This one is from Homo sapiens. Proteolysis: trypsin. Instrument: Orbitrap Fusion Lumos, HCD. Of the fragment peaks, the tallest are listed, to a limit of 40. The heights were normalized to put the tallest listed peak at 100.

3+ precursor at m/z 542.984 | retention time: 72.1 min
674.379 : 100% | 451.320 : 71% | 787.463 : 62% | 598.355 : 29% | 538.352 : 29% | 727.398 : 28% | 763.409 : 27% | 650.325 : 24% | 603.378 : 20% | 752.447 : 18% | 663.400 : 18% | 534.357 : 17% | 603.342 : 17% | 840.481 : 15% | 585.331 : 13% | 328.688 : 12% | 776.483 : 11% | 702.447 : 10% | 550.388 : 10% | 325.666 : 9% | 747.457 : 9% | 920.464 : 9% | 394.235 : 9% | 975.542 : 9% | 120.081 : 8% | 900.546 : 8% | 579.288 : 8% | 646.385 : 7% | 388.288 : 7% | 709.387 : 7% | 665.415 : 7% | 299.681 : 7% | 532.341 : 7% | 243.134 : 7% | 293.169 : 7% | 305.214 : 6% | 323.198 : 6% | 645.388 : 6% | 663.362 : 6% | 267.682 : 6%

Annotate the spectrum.
| m/z | ion |
|---|---|
| 243.13 | internal-LE |
| 267.68 | y(2)-CH4SO²⁺ |
| 299.68 | y(2)²⁺ |
| 305.21 | intact tag |
| 451.32 | y(1) |
| 534.36 | y(2)-CH4SO |
| 585.33 | b(4)-H2O |
| 598.36 | y(2) |
| 603.34 | b(4) |
| 646.39 | a(5) |
| 663.40 | y(3)-CH4SO |
| 674.38 | b(5) |
| 709.39 | y(3)-H2O |
| 727.40 | y(3) |
| 776.48 | y(4)-CH4SO |
| 787.46 | b(6) |
| 840.48 | y(4) |
| 900.55 | b(7) |

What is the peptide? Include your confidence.
1. [TMTpro]-GPGSAILEM[Oxidation]K[TMTpro] (0.99)

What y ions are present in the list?
y1, y2, y3 and y4.